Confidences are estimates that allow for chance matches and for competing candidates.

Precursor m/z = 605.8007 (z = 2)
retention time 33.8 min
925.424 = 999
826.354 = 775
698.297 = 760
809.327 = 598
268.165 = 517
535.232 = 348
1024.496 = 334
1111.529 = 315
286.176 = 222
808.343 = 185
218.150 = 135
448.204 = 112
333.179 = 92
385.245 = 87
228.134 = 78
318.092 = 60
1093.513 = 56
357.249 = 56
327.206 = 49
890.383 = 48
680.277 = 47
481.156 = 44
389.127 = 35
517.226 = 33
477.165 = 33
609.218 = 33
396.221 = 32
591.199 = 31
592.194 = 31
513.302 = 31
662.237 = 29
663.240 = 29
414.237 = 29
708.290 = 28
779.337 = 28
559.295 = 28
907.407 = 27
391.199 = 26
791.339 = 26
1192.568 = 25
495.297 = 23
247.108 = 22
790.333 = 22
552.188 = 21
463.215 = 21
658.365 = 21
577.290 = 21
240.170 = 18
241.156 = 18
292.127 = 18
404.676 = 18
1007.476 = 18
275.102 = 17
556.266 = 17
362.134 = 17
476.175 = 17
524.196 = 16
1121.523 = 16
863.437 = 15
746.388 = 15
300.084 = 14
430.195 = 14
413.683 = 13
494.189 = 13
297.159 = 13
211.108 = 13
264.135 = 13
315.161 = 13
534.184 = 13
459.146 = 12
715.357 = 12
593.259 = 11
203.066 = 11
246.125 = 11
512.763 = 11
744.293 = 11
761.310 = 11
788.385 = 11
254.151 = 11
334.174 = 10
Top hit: VSVVQYSDDAK
Certainty: 0.99
Precursor mass error: -0.7 ppm; Share of listed intensity explained: 88%; Backbone bonds with an ion: 9 of 10; Stretches of unproven order: A10-K11
Peak identities: 203.066 int(SD); 218.150 y2; 228.134 int(VQ); 264.135 int(QY-CO); 268.165 b3-H2O; 286.176 b3; 292.127 int(QY); 300.084 int(SDD-H2O); 315.161 y3-H2O; 318.092 int(SDD); 333.179 y3; 357.249 a4; 385.245 b4; 389.127 int(SDDA); 391.199 int(VQY); 404.676 y7-H2O²⁺; 413.683 y7²⁺; 414.237 int(SVVQ); 430.195 y4-H2O; 448.204 y4; 463.215 y8²⁺; 481.156 int(YSDD); 494.189 int(QYSD); 495.297 b5-H2O; 513.302 b5; 517.226 y5-H2O; 535.232 y5; 556.266 y10²⁺; 658.365 b6-H2O; 680.277 y6-H2O; 698.297 y6; 808.343 y7-H2O; 809.327 y7-NH3; 826.354 y7; 907.407 y8-H2O; 925.424 y8; 1007.476 y9-NH3; 1024.496 y9; 1093.513 y10-H2O; 1111.529 y10

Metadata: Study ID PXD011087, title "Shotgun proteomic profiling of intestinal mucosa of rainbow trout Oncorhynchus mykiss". The sample material stems from Oncorhynchus mykiss. The sample: material: posterior intestinal mucosa; treatment: mock exposure (sterile tryptic soya broth); time: 3 days post exposure; extract: FASP tryptic digest. The sample was digested using trypsin. Instrument | TripleTOF 5600.